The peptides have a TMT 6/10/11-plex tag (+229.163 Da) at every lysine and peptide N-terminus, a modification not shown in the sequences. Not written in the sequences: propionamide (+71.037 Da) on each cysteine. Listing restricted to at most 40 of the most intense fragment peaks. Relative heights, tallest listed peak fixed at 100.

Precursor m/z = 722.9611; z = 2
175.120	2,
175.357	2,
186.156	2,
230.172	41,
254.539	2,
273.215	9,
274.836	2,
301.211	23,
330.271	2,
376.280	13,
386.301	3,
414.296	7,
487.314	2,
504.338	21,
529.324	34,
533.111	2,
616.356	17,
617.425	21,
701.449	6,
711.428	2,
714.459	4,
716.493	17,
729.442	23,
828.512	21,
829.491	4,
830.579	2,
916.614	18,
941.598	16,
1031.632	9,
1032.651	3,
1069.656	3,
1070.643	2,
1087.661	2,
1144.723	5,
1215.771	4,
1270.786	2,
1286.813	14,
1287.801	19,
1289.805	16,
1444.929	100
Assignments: 376.280 y1, 504.338 y2, 617.425 y3, 716.493 y4, 916.614 y6, 1031.632 y7, 1144.723 y8, 301.211 b1, 414.296 b2, 529.324 b3, 616.356 b4, 729.442 b5, 828.512 b6, 941.598 b7, 1069.656 b8, 487.314 y2-NH3, 711.428 b5-H2O, 273.215 a1, 386.301 a2, 701.449 a5, 714.459 p-NH3^2+, 1444.929 p, 230.172 tag ion
Putative peptide: AIDSIVIQK
How sure: confident, 99%
Modifications: only the fixed ones
Formula: C60[13C]8H119N13[15N]2O18
Theoretical neutral mass: 1443.9067 Da
Precursor error: +0.7 ppm
Matched intensity: 84%
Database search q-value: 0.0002
Organism: Mus musculus
Precursor neutral mass: 1443.908 Da
Order not shown by the fragments: none

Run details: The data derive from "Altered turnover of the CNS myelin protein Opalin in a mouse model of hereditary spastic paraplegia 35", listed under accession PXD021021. Taxonomy: Mus musculus. Myelin purified from brain by sucrose gradient; acetone precipitation, DTT reduction, acrylamide alkylation, trypsin digestion, TMTsixplex labelling, OFFGEL fractionation (12 fractions), StageTip desalting; Easy-nLC C18 60 min gradient, Orbitrap Velos HCD top10. Recorded for this sample: material: brain myelin; mixed conditions: wild type and FA2H knockout at 6, 13 and 17 months. Proteolysis was carried out with trypsin. Acquired on LTQ Orbitrap Velos. Fragment peaks have been charge-reduced to 1+ wherever their charge could be determined.